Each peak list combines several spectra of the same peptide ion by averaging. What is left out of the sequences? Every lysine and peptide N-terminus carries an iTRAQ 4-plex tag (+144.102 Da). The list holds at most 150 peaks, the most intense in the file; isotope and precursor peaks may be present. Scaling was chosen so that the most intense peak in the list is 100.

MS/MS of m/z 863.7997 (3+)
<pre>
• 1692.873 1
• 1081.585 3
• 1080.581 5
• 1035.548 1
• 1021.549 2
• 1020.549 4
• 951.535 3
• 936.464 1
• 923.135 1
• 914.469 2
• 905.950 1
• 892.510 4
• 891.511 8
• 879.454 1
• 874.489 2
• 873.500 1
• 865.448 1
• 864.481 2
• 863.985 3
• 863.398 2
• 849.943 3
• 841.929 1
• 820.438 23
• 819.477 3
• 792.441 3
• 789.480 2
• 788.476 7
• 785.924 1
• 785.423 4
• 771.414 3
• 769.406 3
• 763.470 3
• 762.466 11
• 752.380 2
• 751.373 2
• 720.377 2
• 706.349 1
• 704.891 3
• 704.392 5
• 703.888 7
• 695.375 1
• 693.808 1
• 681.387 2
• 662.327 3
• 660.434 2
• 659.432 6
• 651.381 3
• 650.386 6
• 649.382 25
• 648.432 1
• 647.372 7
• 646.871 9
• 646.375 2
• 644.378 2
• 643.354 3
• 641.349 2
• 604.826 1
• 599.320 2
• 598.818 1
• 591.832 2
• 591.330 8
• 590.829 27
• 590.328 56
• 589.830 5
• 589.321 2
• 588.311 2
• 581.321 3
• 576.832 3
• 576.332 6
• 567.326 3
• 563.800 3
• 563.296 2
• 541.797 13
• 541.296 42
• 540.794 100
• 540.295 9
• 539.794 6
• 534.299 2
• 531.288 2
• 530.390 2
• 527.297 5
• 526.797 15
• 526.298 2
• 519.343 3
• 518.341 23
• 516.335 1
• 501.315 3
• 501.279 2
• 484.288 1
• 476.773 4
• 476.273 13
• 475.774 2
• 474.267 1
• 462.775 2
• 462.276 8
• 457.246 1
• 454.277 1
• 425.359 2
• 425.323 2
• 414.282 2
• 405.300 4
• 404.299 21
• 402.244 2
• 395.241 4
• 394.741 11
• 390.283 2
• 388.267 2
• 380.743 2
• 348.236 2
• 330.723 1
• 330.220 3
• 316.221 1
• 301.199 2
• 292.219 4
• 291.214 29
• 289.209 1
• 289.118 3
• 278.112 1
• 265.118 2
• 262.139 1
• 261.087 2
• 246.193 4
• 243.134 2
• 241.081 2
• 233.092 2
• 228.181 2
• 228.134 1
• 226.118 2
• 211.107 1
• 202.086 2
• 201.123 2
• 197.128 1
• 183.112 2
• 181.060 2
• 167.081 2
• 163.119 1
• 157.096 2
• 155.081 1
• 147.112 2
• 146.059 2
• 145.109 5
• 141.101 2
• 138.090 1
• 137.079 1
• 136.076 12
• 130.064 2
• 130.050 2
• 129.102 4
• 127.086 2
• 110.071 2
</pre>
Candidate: LKEEYEVLNYEELMNLK
Reliability: almost certain
Mods: only the fixed ones; Molecular formula: C109[13C]9H189N24[15N]3O35S; Calculated mass: 2588.3773 Da; Bond coverage: 15 of 16; Stretches of unproven order: L1-K2
Peak assignments:
136.08,imm. Y
137.08,imm. Y iso1
145.11,tag ion
228.13,internal-LN
243.13,internal-EL
278.11,internal-NY
291.21,y1
292.22,y1 iso1
330.22,b3++
330.72,b3++ iso1
394.74,b4++
395.24,b4++ iso1
402.24,internal-KE
404.30,y2
405.30,y2 iso1
476.27,b5++
476.77,b5++ iso1
501.32,y3-NH3
518.34,y3
519.34,y3 iso1
530.39,b2
531.29,internal-KEE
540.79,b6++
541.30,b6++ iso1
541.80,b6++ iso2
581.32,b7-H2O++
590.33,b7++
590.83,b7++ iso1
591.33,b7++ iso2
591.83,b7++ iso3
646.87,b8++
647.37,b8++ iso1
649.38,y4
650.39,y4 iso1
651.38,y4 iso2
659.43,b3
660.43,b3 iso1
695.38,b9-NH3++
703.89,b9++
704.39,b9++ iso1
704.89,b9++ iso2
762.47,y5
763.47,y5 iso1
785.42,b10++
785.92,b10++ iso1
788.48,b4
789.48,b4 iso1
849.94,b11++
873.50,y6-H2O
874.49,y6-NH3
891.51,y6
892.51,y6 iso1
905.95,b12-NH3++
914.47,b12++
951.54,b5
1020.55,y7
1021.55,y7 iso1
1080.58,b6
1081.59,b6 iso1

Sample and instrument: The sample derives from Plasmodium falciparum. Peptide fragmentation: HCD.